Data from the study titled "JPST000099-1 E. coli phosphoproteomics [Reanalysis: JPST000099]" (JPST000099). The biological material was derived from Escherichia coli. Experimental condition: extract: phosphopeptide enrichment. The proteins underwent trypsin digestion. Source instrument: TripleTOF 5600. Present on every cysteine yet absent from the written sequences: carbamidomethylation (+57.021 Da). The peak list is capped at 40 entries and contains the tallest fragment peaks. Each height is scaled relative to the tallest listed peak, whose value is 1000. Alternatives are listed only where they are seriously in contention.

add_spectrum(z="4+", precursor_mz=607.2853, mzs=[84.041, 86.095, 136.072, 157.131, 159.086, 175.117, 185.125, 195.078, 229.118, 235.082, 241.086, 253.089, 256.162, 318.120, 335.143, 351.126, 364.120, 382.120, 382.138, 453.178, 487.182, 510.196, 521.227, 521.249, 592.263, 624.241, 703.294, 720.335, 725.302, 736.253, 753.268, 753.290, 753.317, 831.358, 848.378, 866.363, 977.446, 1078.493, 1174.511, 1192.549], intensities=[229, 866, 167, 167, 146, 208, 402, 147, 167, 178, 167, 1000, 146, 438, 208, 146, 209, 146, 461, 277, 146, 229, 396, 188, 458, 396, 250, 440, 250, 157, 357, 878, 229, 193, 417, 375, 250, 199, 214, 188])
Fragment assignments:
| m/z | ion |
|---|---|
| 253.089 | b2 |
| 753.290 | b7 |
| 86.095 | immonium L/I |
| 382.138 | b3 |
| 592.263 | y4 |
| 720.335 | y5 |
| 318.120 | y2-NH3 |
| 848.378 | y6 |
| 624.241 | b6 |
| 521.227 | y3 |
| 866.363 | b8 |
| 453.178 | b4 |
| 703.294 | y5-NH3 |
| 510.196 | b5 |
| 1174.511 | y9-H2O |
| 364.120 | b3-H2O |
| 175.117 | y1 |
| 335.143 | y2 |
| 1078.493 | y8 |
| 831.358 | y6-NH3 |
| 235.082 | b2-H2O |
| 736.253 | b7-NH3 |
Shortlist:
- DHEAGNEILAALNTEQQAWCR (confidence 99%)
Precursor error: +1.7 ppm
Protein's organism: Escherichia coli
Observed mass: 2425.112 Da
Order not shown by the fragments: D1-H2, L9-N13, T14-E15